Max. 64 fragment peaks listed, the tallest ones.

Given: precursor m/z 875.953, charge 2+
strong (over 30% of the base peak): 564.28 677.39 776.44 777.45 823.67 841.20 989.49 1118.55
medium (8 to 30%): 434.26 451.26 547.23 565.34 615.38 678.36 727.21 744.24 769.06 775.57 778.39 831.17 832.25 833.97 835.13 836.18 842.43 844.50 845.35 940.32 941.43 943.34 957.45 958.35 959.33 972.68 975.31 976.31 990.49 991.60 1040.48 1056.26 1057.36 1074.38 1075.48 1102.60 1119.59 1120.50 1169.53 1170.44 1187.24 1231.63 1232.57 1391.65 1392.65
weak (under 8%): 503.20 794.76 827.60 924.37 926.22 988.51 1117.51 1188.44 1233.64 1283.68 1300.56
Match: SGTNC[Carbamidomethyl]LENVVILNGEK[Label:2H(4)]
Confidence: almost certain
Next best: none
Molecular formula: C72H119[2H]4N21O27S
Monoisotopic mass: 1749.8869 Da
Bonds covered: 8 of 15
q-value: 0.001
Taxon: Homo sapiens
Residues the ladder does not order: S1-N4, N8-V9, N13-K16
Interpreted peaks: 451.26 is y4; 564.28 is y5; 677.39 is y6; 776.44 is y7; 989.49 is y9; 1118.55 is y10; 1231.63 is y11; 1391.65 is y12; 975.31 is b9; 1074.38 is b10; 1300.56 is b12; 547.23 is y5-NH3; 794.76 is y14-H2O²⁺; 503.20 is b5-NH3; 744.24 is b7-H2O; 958.35 is b9-NH3; 1057.36 is b10-NH3; 1169.53 is b11-H2O; 1170.44 is b11-NH3; 1283.68 is b12-NH3; 565.34 is y5 iso1; 678.36 is y6 iso1; 777.45 is y7 iso1; 959.33 is b9-NH3 iso1; 990.49 is y9 iso1; 1075.48 is b10 iso1; 1119.59 is y10 iso1; 1232.57 is y11 iso1

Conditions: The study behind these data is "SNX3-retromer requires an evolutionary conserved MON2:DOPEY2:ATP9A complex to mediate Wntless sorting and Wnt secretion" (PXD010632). The sample is from Homo sapiens. Experimental condition: strain: RPE-1; material: cell lysate; extract: GFP nanotrap immunoprecipitation; silac channels: GFP (light), GFP-SNX3 (medium), GFP-SNX12 (heavy). Enzyme: trypsin. Spectra were recorded on LTQ Orbitrap Velos using CID fragmentation. Fragment tolerance: 0.5 m/z.